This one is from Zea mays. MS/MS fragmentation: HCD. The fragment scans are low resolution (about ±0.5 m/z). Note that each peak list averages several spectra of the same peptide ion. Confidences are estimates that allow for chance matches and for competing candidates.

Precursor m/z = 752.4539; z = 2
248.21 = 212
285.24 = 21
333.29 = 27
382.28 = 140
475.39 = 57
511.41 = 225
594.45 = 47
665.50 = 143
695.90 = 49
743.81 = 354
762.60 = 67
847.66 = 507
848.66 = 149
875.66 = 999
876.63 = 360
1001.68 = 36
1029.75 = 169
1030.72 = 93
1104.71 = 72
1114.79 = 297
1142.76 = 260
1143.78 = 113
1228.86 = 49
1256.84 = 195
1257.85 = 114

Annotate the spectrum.
248.21 (y(2)), 475.39 (y(4)), 695.90 (y(13)^2), 511.41 (b(4)), 665.50 (b(6)), 762.60 (b(7)), 875.66 (b(8)), 1029.75 (b(10)), 1142.76 (b(11)), 1256.84 (b(12)), 1104.71 (y(11)-17), 847.66 (a(8)), 1001.68 (a(10)), 1114.79 (a(11)), 1228.86 (a(12)), 743.81 (precursor-18^2), 876.63 (b(8) iso1), 1030.72 (b(10) iso1), 1143.78 (b(11) iso1), 1257.85 (b(12) iso1)

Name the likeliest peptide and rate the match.
* ILRQPGPLPGINTK [secure, 99%]

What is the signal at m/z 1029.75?
Ion: b(10). m/z: 1029.75. Corresponds to the first 10 residues (ILRQPGPLPG), charge 1+.

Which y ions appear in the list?
y2, y4 and y13.